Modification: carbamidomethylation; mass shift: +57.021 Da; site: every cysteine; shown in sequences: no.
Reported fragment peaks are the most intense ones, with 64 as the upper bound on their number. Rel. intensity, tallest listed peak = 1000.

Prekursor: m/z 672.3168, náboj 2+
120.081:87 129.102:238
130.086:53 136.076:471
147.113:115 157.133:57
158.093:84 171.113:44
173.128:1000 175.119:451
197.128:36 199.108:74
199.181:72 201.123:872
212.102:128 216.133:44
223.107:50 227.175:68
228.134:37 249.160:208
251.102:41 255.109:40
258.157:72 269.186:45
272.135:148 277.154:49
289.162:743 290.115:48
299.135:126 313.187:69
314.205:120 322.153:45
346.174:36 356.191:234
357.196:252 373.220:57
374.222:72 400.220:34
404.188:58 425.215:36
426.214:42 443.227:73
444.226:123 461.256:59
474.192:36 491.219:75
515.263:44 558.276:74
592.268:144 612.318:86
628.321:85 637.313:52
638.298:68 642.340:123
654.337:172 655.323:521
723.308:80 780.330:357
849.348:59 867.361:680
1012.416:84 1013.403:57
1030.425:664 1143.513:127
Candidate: SLIYSGMTSDNR
Confidence: 99%
Other candidates: none in contention
Molecular formula: C55H90N16O21S | Precursor mass error: +0.2 ppm | Intensity explained: 66% | Backbone bonds with an ion: 10 of 11 | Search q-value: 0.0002 | Protein match: Pallilysin beta barrel domain-containing protein (TDE_0840, Q73PF9) | Protein's organism: Treponema denticola | Order not shown by the fragments: S1-L2
Fragment assignments: 136.08 = immonium Y; 158.09 = y1-NH3; 173.13 = a2; 175.12 = y1; 199.18 = internal LI-CO; 201.12 = b2; 223.11 = internal YS-CO; 227.18 = internal LI; 249.16 = internal IY-CO; 251.10 = internal YS; 272.14 = y2-NH3; 277.15 = internal IY; 289.16 = y2; 290.12 = internal GMT; 314.21 = b3; 404.19 = y3; 474.19 = y4-NH3; 491.22 = y4; 592.27 = y5; 723.31 = y6; 780.33 = y7; 849.35 = y8-H2O; 867.36 = y8; 1012.42 = y9-H2O; 1013.40 = y9-NH3; 1030.43 = y9; 1143.51 = y10

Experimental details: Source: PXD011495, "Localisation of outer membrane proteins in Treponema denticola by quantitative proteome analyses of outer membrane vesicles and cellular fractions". Derived from Treponema denticola ATCC 35405. Label-free proteomics of Treponema denticola outer membrane vesicles and cellular fractions to localise outer membrane proteins and lipoproteins. Whole cell samples are compared with other fractions across replicates. Sample details: strain: ATCC 35405. Peptides were produced with trypsin as the protease. The instrument was Q Exactive.